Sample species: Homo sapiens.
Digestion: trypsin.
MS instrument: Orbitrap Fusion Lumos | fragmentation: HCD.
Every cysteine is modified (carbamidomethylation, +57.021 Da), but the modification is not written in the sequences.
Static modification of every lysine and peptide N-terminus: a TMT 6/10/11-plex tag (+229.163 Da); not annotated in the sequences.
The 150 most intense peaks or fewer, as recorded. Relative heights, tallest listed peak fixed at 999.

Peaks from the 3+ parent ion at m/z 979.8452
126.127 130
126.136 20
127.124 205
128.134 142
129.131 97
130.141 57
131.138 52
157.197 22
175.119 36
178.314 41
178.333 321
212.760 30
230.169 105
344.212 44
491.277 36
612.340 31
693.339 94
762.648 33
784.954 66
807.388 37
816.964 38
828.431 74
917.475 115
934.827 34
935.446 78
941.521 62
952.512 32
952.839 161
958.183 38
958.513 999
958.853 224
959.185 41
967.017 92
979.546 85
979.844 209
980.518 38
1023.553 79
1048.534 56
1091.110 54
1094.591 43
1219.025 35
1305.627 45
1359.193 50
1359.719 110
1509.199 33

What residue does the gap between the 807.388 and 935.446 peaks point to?
Delta = 128.058; match: glutamine (Q) (residue mass 128.059).

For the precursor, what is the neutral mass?
2936.514 Da, found by subtracting 1.00728 from the m/z and multiplying the difference by 3.

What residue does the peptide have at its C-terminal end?
That is arginine (R).

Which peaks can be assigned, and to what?
175.119: y(1)
816.964: y(13)²⁺
344.212: b(1)
491.277: b(2)
693.339: b(4)
807.388: b(5)
935.446: b(6)
1048.534: b(7)
1305.627: b(9)
917.475: b(12)²⁺
967.017: b(13)²⁺
1023.553: b(14)²⁺
828.431: y(8)-CH4SO
941.521: y(9)-CH4SO
784.954: y(13)-CH4SO²⁺
958.513: b(13)-NH3²⁺
979.844: precursor³⁺
230.169: cleaved tag
126.127: reporter ion
126.136: reporter ion
127.124: reporter ion
128.134: reporter ion
129.131: reporter ion
130.141: reporter ion
131.138: reporter ion

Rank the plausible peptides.
NFSDNQLQEGKNVIGLQM[+15.9949]GTNR - almost certain, 99%